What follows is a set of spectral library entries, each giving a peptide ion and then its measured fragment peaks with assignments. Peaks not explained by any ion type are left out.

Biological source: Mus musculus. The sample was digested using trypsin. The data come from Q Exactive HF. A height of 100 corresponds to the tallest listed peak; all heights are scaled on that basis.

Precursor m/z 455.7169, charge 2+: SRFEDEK
130.086 (27.6) = y_1-NH3;
147.113 (29.8) = y_1;
227.113 (11.7) = b_2-NH3;
244.140 (4.8) = b_2;
258.144 (52.5) = y_2-H2O;
276.155 (21.6) = y_2;
374.183 (2.3) = b_3-NH3;
391.208 (2.6) = b_3;
392.144 (3.8) = int(FED);
492.255 (4.9) = a_4;
520.249 (9.6) = b_4;
618.256 (3.3) = b_5-NH3;
635.277 (100.0) = b_5;
667.292 (5.7) = y_5;
736.327 (9.2) = a_6;
764.319 (15.9) = b_6
Probability: 99%

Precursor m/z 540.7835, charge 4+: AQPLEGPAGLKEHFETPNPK
130.086 (23.4) = y_1-NH3;
147.112 (39.4) = y_1;
183.076 (98.7) = b_2-NH3;
200.102 (97.0) = b_2;
226.118 (18.1) = int(GPA);
226.154 (32.8) = y_2-H2O;
244.165 (100.0) = y_2;
340.185 (26.6) = int(PLE);
341.183 (12.6) = y_3-NH3;
358.207 (11.9) = y_3;
397.206 (25.8) = int(PLEG);
438.233 (16.9) = y_4-NH3;
455.260 (50.1) = y_4;
485.239 (14.3) = y_8++;
556.308 (42.1) = y_5;
565.300 (16.0) = int(PLEGPA);
578.290 (10.3) = b_6-H2O;
654.342 (13.9) = y_18+++;
685.350 (31.4) = y_6;
698.862 (23.1) = y_12++;
734.379 (18.3) = y_13++;
782.908 (31.5) = y_14++;
811.419 (70.2) = y_15++;
832.416 (42.1) = y_7;
866.934 (31.5) = y_16-H2O++;
875.940 (51.6) = y_16++;
932.481 (26.7) = y_17++;
969.475 (51.9) = y_8;
1080.511 (5.0) = y_9-H2O;
1098.520 (26.3) = y_9;
1226.615 (19.7) = y_10;
1339.696 (3.6) = y_11;
1396.708 (8.0) = y_12;
1467.754 (3.6) = y_13
Probability: 99%

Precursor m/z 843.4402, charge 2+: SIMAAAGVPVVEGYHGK
130.086 (7.7) = y_1-NH3;
136.075 (7.2) = Imm-Y;
147.112 (13.9) = y_1;
169.133 (4.1) = int(VP-CO);
173.128 (21.5) = a_2;
197.128 (4.3) = int(VP);
200.103 (4.6) = int(AAG);
201.123 (17.5) = b_2;
203.084 (5.2) = int(MA);
204.134 (4.5) = y_2;
274.121 (7.4) = int(MAA);
314.152 (3.4) = b_3-H2O;
325.186 (5.2) = int(AGVP);
332.163 (12.3) = b_3;
341.193 (14.4) = y_3;
385.189 (10.1) = b_4-H2O;
403.200 (8.7) = b_4;
446.243 (2.6) = a_5;
456.228 (13.3) = b_5-H2O;
474.239 (5.1) = b_5;
493.257 (2.5) = y_9++;
504.257 (3.7) = y_4;
527.264 (5.7) = b_6-H2O;
561.276 (15.3) = y_5;
584.284 (10.7) = b_7-H2O;
602.294 (3.4) = b_7;
645.323 (2.8) = int(PVVEGY);
672.309 (2.7) = y_6-H2O;
683.353 (3.0) = b_8-H2O;
690.320 (9.0) = y_6;
701.369 (1.9) = b_8;
789.388 (9.9) = y_7;
967.500 (7.6) = y_9-H2O;
985.508 (100.0) = y_9;
1084.579 (10.0) = y_10;
1123.585 (2.4) = y_11-H2O;
1141.599 (31.2) = y_11;
1194.626 (1.8) = y_12-H2O;
1212.636 (23.2) = y_12;
1283.674 (13.5) = y_13;
1354.708 (8.1) = y_14;
1485.745 (3.2) = y_15
Probability: 99%

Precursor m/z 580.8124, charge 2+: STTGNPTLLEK
130.086 (14.8) = y_1-NH3;
147.113 (14.5) = y_1;
161.092 (23.1) = a_2;
171.076 (20.9) = b_2-H2O;
189.087 (24.6) = b_2;
258.145 (13.9) = y_2-H2O;
272.123 (16.4) = b_3-H2O;
273.118 (11.0) = int(TGN);
276.154 (14.6) = y_2;
294.181 (9.9) = int(PTL-H2O);
312.191 (15.3) = int(PTL);
329.145 (5.2) = b_4-H2O;
350.715 (8.6) = y_6++;
389.238 (23.5) = y_3;
425.276 (5.8) = int(PTLL);
477.765 (6.5) = y_9-H2O++;
502.322 (13.3) = y_4;
554.317 (9.2) = int(PTLLE);
603.370 (6.9) = y_5;
682.411 (6.9) = y_6-H2O;
700.424 (100.0) = y_6;
814.468 (13.5) = y_7;
871.487 (34.9) = y_8;
954.522 (3.9) = y_9-H2O;
972.535 (42.4) = y_9
Probability: 99%

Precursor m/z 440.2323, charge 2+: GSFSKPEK
130.086 (21.2) = y_1-NH3;
145.060 (15.7) = b_2;
147.113 (30.8) = y_1;
198.124 (4.9) = int(SK-H2O);
199.107 (8.2) = int(PE-CO);
207.113 (30.7) = int(SF-CO);
216.134 (14.6) = int(SK);
227.102 (16.1) = int(PE);
235.108 (10.1) = int(SF);
258.144 (8.7) = y_2-H2O;
274.118 (12.1) = b_3-H2O;
355.197 (19.5) = y_3-H2O;
363.200 (8.5) = int(FSK);
368.205 (30.3) = y_6++;
373.208 (100.0) = y_3;
402.716 (5.1) = y_7-H2O++;
411.721 (14.3) = y_7++;
431.226 (9.6) = prec-H2O++;
501.303 (19.5) = y_4;
570.324 (8.2) = y_5-H2O;
588.334 (62.8) = y_5;
715.342 (2.1) = b_7-H2O;
717.392 (5.6) = y_6-H2O;
733.349 (3.5) = b_7;
735.403 (36.1) = y_6
Probability: 99%

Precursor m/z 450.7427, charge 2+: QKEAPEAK
130.086 (39.0) = y_1-NH3;
147.113 (40.7) = y_1;
199.108 (15.1) = int(PE-CO);
218.150 (100.0) = y_2;
227.103 (24.8) = int(PE);
239.150 (24.3) = b_2-H2O;
240.134 (28.0) = b_2-NH3;
369.176 (19.4) = b_3-NH3;
440.213 (28.0) = b_4-NH3;
441.739 (50.0) = prec-H2O++;
442.230 (19.3) = prec-NH3++;
444.245 (83.4) = y_4;
515.283 (28.5) = y_5;
644.324 (55.7) = y_6;
665.321 (28.6) = b_6-H2O
Probability: 99%